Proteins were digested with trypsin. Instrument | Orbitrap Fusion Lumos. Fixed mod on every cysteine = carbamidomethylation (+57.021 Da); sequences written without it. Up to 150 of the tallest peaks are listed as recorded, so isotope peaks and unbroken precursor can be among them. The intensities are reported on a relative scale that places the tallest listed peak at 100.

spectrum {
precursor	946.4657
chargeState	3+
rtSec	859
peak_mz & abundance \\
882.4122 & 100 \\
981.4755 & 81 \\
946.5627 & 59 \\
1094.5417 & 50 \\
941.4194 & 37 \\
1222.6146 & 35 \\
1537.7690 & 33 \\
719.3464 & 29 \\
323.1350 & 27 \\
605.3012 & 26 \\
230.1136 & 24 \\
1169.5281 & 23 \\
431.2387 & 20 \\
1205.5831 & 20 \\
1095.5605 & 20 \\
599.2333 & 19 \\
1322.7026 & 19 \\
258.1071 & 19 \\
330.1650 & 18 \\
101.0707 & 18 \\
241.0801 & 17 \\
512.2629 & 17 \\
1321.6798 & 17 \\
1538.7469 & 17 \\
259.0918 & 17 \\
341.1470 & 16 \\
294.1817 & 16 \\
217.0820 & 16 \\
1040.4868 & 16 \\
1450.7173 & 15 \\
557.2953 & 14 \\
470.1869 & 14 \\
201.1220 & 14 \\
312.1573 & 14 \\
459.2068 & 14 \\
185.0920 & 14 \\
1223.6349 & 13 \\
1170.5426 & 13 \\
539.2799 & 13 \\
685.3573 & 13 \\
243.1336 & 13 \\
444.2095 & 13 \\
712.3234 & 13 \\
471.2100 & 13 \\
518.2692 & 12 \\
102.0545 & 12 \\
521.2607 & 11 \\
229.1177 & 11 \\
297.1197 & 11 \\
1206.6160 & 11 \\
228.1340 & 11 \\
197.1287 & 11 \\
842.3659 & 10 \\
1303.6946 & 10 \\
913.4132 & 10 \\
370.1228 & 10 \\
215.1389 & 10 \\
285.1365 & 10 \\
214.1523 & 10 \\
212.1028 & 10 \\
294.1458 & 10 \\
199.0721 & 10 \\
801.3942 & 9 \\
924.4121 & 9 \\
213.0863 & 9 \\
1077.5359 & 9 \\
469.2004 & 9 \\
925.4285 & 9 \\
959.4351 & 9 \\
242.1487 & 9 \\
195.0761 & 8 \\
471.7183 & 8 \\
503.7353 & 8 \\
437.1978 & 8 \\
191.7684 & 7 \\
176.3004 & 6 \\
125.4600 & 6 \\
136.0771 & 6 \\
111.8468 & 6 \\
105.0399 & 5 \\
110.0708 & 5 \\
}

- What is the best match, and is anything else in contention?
  QTQEELETVEISEVQLVYNSSHFK - high

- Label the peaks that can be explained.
  294.1817: y2, 431.2387: y3, 518.2692: y4, 605.3012: y5, 719.3464: y6, 882.4122: y7, 981.4755: y8, 1094.5417: y9, 1222.6146: y10, 1321.6798: y11, 1450.7173: y12, 1537.7690: y13, 230.1136: b2, 959.4351: b8, 294.1458: y5-18^2, 1077.5359: y9-17, 539.2799: y9-17^2, 1205.5831: y10-17, 1303.6946: y11-18, 212.1028: b2-18, 213.0863: b2-17, 341.1470: b3-17, 469.2004: b4-18, 470.1869: b4-17, 599.2333: b5-17, 712.3234: b6-17, 941.4194: b8-18, 1040.4868: b9-18, 1169.5281: b10-18, 101.0707: a1, 199.0721: int(SE-18), 201.1220: int(TV), 214.1523: int(QL-28), 215.1389: int(EL-28), 217.0820: int(SE), 228.1340: int(VQ), 229.1177: int(VE), 241.0801: int(EE-18), 242.1487: int(QL), 243.1336: int(EL), 258.1071: int(QE), 259.0918: int(EE), 330.1650: int(ETV), 444.2095: int(SEVQ), 459.2068: int(ETVE), 102.0545: imm(E), 110.0708: imm(H), 136.0771: imm(Y)

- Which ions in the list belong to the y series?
  y2, y3, y4, y5, y6, y7, y8, y9, y10, y11, y12 and y13.

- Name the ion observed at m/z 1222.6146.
  m/z 1222.6146 corresponds to y10, i.e. the last 10 residues (QLVYNSSHFK), charge 1+.

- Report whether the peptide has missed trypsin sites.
  The peptide contains none.